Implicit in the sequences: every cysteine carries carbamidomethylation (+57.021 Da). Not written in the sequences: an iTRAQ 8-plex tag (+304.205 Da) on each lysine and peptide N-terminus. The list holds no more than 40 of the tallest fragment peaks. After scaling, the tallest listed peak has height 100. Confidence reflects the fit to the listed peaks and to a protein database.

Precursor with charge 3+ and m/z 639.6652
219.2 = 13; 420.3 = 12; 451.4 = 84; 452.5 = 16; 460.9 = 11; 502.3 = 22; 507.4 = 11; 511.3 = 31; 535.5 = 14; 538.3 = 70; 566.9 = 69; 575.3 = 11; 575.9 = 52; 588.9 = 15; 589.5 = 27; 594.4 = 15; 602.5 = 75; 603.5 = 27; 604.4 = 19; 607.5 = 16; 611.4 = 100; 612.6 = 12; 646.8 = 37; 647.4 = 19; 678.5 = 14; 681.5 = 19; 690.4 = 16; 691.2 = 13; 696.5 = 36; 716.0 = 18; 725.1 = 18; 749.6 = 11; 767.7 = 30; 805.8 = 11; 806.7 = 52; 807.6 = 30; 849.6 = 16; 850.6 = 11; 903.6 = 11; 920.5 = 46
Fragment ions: [(451.4, "y1 +K"), (538.3, "y2 +S"), (696.5, "y4 +AS"), (767.7, "y5 +A"), (749.6, "y11^2"), (420.3, "b1 +D"), (920.5, "b5"), (511.3, "b6^2 +T"), (575.9, "b7^2 +E"), (611.4, "b8^2 +A"), (646.8, "b9^2 +A"), (690.4, "b10^2 +S"), (607.5, "y3-H2O"), (678.5, "y4-H2O"), (903.6, "b5-NH3"), (502.3, "b6-H2O^2"), (566.9, "b7-H2O^2"), (602.5, "b8-H2O^2"), (681.5, "b10-H2O^2"), (725.1, "b11-H2O^2"), (452.5, "y1 isotope")]
Top candidate: DCP[Oxidation]LNTEAASSK
Confidence: 75%
Runners-up: nothing close
Observed mass: 1915.974 Da

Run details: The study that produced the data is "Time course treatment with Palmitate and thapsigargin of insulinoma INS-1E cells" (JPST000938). Taxonomy: Rattus rattus. The sample: material: INS-1E insulinoma cells; strain: INS-1E. The peptides result from digestion with trypsin. Recorded with CID fragmentation (instrument: LTQ Orbitrap Velos). Fragment m/z values are accurate only to about 0.5.